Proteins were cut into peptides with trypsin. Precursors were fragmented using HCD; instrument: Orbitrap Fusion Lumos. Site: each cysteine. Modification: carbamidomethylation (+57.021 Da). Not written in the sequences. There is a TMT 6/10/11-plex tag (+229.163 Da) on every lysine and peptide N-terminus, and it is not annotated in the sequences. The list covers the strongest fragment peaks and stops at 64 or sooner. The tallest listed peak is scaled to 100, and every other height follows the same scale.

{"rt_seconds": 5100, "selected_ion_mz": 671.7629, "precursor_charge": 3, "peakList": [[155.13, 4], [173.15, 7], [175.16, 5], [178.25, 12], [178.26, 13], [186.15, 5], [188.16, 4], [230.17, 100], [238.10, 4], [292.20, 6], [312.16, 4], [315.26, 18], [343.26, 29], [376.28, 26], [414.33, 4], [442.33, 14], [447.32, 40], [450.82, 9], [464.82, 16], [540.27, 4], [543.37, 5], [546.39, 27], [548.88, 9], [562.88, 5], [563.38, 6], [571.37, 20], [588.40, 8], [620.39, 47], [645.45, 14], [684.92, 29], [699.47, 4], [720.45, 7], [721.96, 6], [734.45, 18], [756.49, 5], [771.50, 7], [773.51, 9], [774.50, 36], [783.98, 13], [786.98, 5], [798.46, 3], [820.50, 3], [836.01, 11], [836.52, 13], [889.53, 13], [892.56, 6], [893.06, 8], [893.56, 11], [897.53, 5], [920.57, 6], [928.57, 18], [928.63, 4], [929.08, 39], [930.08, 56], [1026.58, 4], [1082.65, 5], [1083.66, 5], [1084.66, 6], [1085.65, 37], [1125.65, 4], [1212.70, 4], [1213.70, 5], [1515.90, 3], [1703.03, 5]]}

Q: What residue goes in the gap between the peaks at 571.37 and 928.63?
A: For a gap of 357.26, the match is lysine (K) with a TMT 6/10/11-plex tag, with residue mass 357.26.

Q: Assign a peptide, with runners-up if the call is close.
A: IVEKPVDEVVAK (prob. 99%)

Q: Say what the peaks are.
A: 230.17 [cleaved tag], 312.16 [internal PVD], 315.26 [a1], 343.26 [b1], 376.28 [y1], 414.33 [a2], 442.33 [b2], 447.32 [y2], 464.82 [b4(2+)], 540.27 [internal PVDEV], 543.37 [a3], 546.39 [y3], 562.88 [b6(2+)], 563.38 [b6(2+)+i], 571.37 [b3], 620.39 [b7(2+)], 645.45 [y4], 684.92 [b8(2+)], 721.96 [y9(2+)], 734.45 [b9(2+)], 756.49 [y5-H2O], 774.50 [y5], 783.98 [b10(2+)], 836.01 [y11(2+)], 836.52 [y11(2+)+i], 889.53 [y6], 928.63 [b4], 1085.65 [y8]

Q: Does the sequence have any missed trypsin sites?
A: No, none.

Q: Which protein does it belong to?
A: NLP/P60 protein (Dhaf_2593, B8FVB1), residues 327 to 338.

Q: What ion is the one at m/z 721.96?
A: The ion at m/z 721.96 is y9(2+), corresponding to the last 9 residues (KPVDEVVAK), charge 2+.

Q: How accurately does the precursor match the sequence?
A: With a calculated m/z of 671.7569, the error comes to +8.9 ppm.